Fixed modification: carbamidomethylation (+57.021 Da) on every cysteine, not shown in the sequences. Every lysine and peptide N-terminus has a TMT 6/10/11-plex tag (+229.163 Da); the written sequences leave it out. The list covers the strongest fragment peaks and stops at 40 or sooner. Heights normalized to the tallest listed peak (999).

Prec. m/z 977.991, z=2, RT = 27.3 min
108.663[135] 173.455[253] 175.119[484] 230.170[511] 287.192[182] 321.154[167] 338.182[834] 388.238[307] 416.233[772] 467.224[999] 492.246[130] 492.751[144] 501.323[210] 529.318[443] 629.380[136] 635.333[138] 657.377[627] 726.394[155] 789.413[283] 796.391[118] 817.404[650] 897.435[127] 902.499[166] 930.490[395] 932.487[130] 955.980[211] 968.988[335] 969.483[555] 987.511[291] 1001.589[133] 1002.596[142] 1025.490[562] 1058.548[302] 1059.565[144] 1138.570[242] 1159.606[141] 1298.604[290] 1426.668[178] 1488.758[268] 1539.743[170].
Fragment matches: 175.119 (y1), 338.182 (y2), 467.224 (y3), 796.391 (y6), 897.435 (y7), 1025.490 (y9), 1138.570 (y10), 1298.604 (y11), 1426.668 (y12), 1539.743 (y13), 287.192 (b1), 416.233 (b2), 529.318 (b3), 657.377 (b4), 817.404 (b5), 930.490 (b6), 987.511 (b7), 1058.548 (b8), 1159.606 (b9), 1488.758 (b12), 321.154 (y2-NH3), 388.238 (a2), 501.323 (a3), 629.380 (a4), 789.413 (a5), 902.499 (a6), 968.988 (precursor-H2O²⁺), 969.483 (precursor-NH3²⁺), 230.170 (intact tag)
Peptide candidates: {"GELQCIGATTLDEYR": "low", "GELQCIGATTIDEYR": "low"}
Neutral mass: 1953.967 Da

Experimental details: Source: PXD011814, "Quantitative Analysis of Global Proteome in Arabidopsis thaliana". The sample analysed here came from Arabidopsis thaliana. Recorded for this sample: material: seedling. Digested with trypsin. Recorded with HCD fragmentation (instrument: Q Exactive).